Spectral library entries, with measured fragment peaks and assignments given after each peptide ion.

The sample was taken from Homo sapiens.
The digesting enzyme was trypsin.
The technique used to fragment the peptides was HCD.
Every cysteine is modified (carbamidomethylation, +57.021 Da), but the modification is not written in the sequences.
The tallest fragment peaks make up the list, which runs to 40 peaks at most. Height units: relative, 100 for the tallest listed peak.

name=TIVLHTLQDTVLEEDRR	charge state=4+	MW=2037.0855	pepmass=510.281
| ProductMz | relative abundance | Annotation |
| ---: | ---: | ---: |
| 187.1450 | 100 | a2 |
| 550.3011 | 61 |  |
| 737.8814 | 48 | y12^2+ |
| 129.1030 | 39 |  |
| 537.9440 | 33 | y13^3+ |
| 185.1657 | 30 | int. IV-CO |
| 531.9398 | 28 |  |
| 322.1888 | 26 |  |
| 687.3579 | 23 | y11^2+ |
| 175.1198 | 22 | y1 |
| 812.3641 | 21 |  |
| 215.1401 | 21 | b2 |
| 481.8196 | 21 |  |
| 110.0721 | 21 | imm(H) |
| 166.1145 | 21 | y2^2+ |
| 435.2735 | 20 |  |
| 120.0815 | 19 |  |
| 748.3664 | 18 |  |
| 806.9120 | 18 | y13^2+ isotope |
| 697.3372 | 17 |  |
| 605.2963 | 17 |  |
| 608.6605 | 14 | y15^3+ |
| 213.1606 | 14 | int. IV |
| 277.1197 | 13 |  |
| 718.3809 | 12 |  |
| 760.4141 | 12 |  |
| 806.4062 | 12 | y13^2+ |
| 200.1401 | 12 |  |
| 569.6356 | 11 |  |
| 166.0536 | 11 |  |
| 806.4939 | 11 |  |
| 805.4865 | 10 |  |
| 331.2211 | 10 | y2 |
| 350.2202 | 10 | int. VLH |
| 406.1635 | 10 |  |
| 133.0866 | 10 |  |
| 566.7884 | 9 | y9^2+ |
| 136.0764 | 9 |  |
| 249.1247 | 9 |  |
| 630.8149 | 9 | y10^2+ |
Probability correct: 99%

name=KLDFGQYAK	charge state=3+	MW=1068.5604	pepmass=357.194
| ProductMz | relative abundance | Annotation |
| ---: | ---: | ---: |
| 120.0812 | 100 | imm(F) |
| 129.1025 | 51 | y1-H2O |
| 147.1130 | 39 | y1 |
| 218.1501 | 31 | y2 |
| 136.0759 | 29 | imm(Y) |
| 130.0866 | 24 | y1-NH3 |
| 381.2139 | 22 | y3 |
| 492.2463 | 20 | y4-NH3 |
| 549.2665 | 12 | y5-NH3 |
| 578.3295 | 12 |  |
| 504.2828 | 10 | b4 |
| 101.0716 | 9 | imm(Q) |
| 339.2033 | 9 | b3-H2O |
| 235.1069 | 8 | int. YA |
| 340.1842 | 8 | b3-NH3 |
| 207.1132 | 7 | int. YA-CO |
| 199.1079 | 7 |  |
| 476.2860 | 7 | a4 |
| 566.2938 | 7 | y5 |
| 266.6241 | 6 |  |
| 247.1071 | 6 |  |
| 200.1397 | 6 | y2-H2O |
| 110.0718 | 6 |  |
| 224.1766 | 6 | b2-H2O |
| 101.1079 | 6 | a1 |
| 197.1641 | 5 |  |
| 186.0875 | 5 | int. GQ |
| 362.1823 | 5 |  |
| 242.1866 | 4 | b2 |
| 221.8304 | 4 |  |
| 141.1025 | 4 |  |
| 561.3033 | 4 | b5 |
| 304.1300 | 4 |  |
| 332.1244 | 4 |  |
| 375.1657 | 4 |  |
| 129.0658 | 3 |  |
| 246.1288 | 3 |  |
| 329.2178 | 3 | a3 |
| 214.1912 | 3 | a2 |
| 231.1497 | 3 |  |
Probability correct: 99%

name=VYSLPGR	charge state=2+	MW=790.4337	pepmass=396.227
| ProductMz | relative abundance | Annotation |
| ---: | ---: | ---: |
| 529.3146 | 100 | y5 |
| 136.0771 | 61 | imm(Y) |
| 235.1463 | 38 | a2 |
| 692.3795 | 30 | y6 |
| 329.1960 | 25 | y3 |
| 312.1694 | 18 | y3-NH3 |
| 175.1207 | 10 | y1 |
| 249.1003 | 10 |  |
| 129.1037 | 10 |  |
| 659.3892 | 9 |  |
| 442.2818 | 8 | y4 |
| 263.1417 | 8 | b2 |
| 674.3661 | 7 | y6-H2O |
| 147.1138 | 6 |  |
| 221.1058 | 5 |  |
| 332.1655 | 5 | b3-H2O |
| 110.0730 | 4 |  |
| 267.1121 | 4 |  |
| 130.0880 | 4 |  |
| 120.0823 | 4 |  |
| 503.3012 | 4 |  |
| 269.1631 | 3 |  |
| 386.6802 | 3 |  |
| 511.3027 | 3 | y5-H2O |
| 524.2610 | 3 |  |
| 602.3665 | 3 |  |
| 350.1756 | 2 | b3 |
| 158.0940 | 2 | y1-NH3 |
| 485.2956 | 2 |  |
| 169.1348 | 2 |  |
| 189.0717 | 1 |  |
| 155.0831 | 1 | int. PG |
| 539.3021 | 1 |  |
| 172.1095 | 1 |  |
| 235.1246 | 1 |  |
| 217.1392 | 1 |  |
| 417.2531 | 1 |  |
| 310.1784 | 1 |  |
| 411.1747 | 1 |  |
| 338.1882 | 1 |  |
Probability correct: 99%